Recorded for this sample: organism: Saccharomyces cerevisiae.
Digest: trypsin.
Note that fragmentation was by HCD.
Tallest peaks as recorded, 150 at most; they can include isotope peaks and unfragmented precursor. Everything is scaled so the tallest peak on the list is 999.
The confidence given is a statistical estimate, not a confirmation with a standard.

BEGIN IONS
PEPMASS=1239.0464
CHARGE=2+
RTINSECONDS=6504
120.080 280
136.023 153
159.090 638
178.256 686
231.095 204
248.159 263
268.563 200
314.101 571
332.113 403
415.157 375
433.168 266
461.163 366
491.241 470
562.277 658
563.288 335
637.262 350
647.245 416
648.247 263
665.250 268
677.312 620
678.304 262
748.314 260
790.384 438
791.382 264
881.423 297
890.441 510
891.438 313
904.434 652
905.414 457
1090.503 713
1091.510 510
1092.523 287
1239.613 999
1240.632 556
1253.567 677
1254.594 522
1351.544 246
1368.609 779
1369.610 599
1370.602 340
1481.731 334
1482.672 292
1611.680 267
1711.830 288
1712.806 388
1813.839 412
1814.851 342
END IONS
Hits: {"EDSFWTTELDYWNLDANETK": "99%"}
Molecular formula: C111H153N25O40
Calculated mass: 2476.0707 Da
Mass error: +3.1 ppm
Cleavages seen: 11 of 19
Peak identities: 248.16 is y2, 491.24 is y4, 562.28 is y5, 677.31 is y6, 790.38 is y7, 904.43 is y8, 1090.50 is y9, 1253.57 is y10, 1368.61 is y11, 332.11 is b3, 665.25 is b5, 1351.54 is y11-NH3, 314.10 is b3-H2O, 461.16 is b4-H2O, 647.25 is b5-H2O, 231.10 is int(TE), 120.08 is F immonium, 159.09 is W immonium, 648.25 is b5-H2O 13C, 791.38 is y7 13C, 1091.51 is y9 13C, 1092.52 is y9 13C2, 1369.61 is y11 13C, 1370.60 is y11 13C2